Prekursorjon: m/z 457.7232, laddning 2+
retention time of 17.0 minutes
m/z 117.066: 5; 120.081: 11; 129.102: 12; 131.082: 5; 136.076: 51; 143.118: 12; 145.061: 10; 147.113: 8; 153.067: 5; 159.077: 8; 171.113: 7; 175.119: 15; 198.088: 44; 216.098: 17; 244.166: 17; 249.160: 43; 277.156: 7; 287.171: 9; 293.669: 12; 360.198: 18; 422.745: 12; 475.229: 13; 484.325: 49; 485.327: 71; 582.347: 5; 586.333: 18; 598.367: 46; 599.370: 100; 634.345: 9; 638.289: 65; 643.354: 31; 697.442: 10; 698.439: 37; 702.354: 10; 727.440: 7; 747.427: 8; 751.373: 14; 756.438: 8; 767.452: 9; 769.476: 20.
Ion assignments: 175.119 -> y1 +R, 360.198 -> y3 +AN, 475.229 -> y4 +D, 638.289 -> y5 +Y, 751.373 -> y6 +L, 277.156 -> b2 +YL, 249.160 -> a2, 136.076 -> Imm-Y
Sequence: YLYDANR (0.98)
Molecular formula: C41H59N11O13 | Calculated monoisotopic mass: 913.4294 Da | Mass error: +2.7 ppm | Bonds covered: 5 of 6 | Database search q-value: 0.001 | Source protein: Phosphoglycerate dehydrogenase (Celly_2991, F0RCS6) | Location: 116-122 | Residues the ladder does not order: A5-N6

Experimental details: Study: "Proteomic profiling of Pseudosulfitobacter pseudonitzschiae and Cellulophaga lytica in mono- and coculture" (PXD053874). Species listed for the study: Cellulophaga lytica and Pseudosulfitobacter pseudonitzschiae. Sample details: material: cells from agar colonies; medium: RMAR agar (1.2% agar). The sample was digested using trypsin. The mass spectrometer used was Orbitrap Exploris 480, with HCD as the fragmentation method.